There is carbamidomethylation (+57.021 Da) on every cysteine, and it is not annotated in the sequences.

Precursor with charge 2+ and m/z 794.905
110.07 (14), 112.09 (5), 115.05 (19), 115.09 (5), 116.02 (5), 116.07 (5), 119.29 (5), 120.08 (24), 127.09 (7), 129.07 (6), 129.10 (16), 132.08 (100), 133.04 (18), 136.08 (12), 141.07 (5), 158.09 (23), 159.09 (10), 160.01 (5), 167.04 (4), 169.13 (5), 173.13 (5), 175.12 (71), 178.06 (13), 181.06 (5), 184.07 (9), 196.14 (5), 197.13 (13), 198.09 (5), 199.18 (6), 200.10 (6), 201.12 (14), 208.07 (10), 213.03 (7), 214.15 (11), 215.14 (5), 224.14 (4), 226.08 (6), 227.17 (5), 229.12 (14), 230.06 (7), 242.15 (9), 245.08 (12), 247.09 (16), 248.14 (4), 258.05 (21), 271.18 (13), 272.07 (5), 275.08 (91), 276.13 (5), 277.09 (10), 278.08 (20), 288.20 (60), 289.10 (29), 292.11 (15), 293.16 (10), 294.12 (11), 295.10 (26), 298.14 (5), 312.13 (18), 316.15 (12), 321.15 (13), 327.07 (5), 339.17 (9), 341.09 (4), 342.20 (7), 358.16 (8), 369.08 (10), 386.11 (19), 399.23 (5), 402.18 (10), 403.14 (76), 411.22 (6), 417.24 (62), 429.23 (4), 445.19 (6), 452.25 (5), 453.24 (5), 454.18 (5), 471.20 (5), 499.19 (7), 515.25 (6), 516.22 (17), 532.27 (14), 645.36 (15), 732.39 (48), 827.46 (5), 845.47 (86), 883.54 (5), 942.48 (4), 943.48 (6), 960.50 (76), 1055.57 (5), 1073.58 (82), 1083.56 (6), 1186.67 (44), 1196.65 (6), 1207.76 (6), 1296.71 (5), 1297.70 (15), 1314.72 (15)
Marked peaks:
m/z 275.08: b_2
m/z 845.47: y_7
m/z 1073.58: y_9
m/z 403.14: b_3
m/z 960.50: y_8
m/z 175.12: y_1
m/z 417.24: y_3
m/z 288.20: y_2
m/z 732.39: y_6
m/z 1186.67: y_10
m/z 289.10: internal-CQ
m/z 158.09: y_1-NH3
m/z 258.05: b_2-NH3
m/z 386.11: b_3-NH3
m/z 133.04: imm(C(cam))
m/z 516.22: b_4
m/z 247.09: a_2
m/z 1314.72: y_11
m/z 1297.70: y_11-NH3
m/z 645.36: y_5
m/z 532.27: y_4
m/z 201.12: internal-LS
m/z 229.12: internal-LD
m/z 271.18: y_2-NH3
m/z 316.15: internal-DLS
m/z 245.08: internal-DE
m/z 214.15: internal-QL-CO
m/z 402.18: internal-CQL
m/z 242.15: internal-QL
m/z 358.16: internal-LDE
m/z 342.20: internal-LLD
m/z 499.19: b_4-NH3
m/z 199.18: internal-LL-CO
m/z 515.25: y_4-NH3
m/z 943.48: y_8-NH3
m/z 445.19: internal-SLDE
m/z 1296.71: y_11-H2O
m/z 399.23: y_3-H2O
m/z 173.13: internal-LS-CO
m/z 827.46: y_7-H2O
m/z 227.17: internal-LL
m/z 1055.57: y_9-H2O
m/z 112.09: imm(R-NH3)
m/z 298.14: internal-DLS-H2O
m/z 942.48: y_8-H2O
m/z 429.23: internal-LDLS
Sequence: NCQLLDLSLDELR (confidence 99%)
Mods: only the fixed ones
Chemical formula: C66H113N19O24S
Monoisotopic mass: 1587.7927 Da
Matched intensity: 66%
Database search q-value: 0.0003
Stretches of unproven order: N1-C2

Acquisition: Proteolysis: trypsin. Precursors were fragmented using HCD.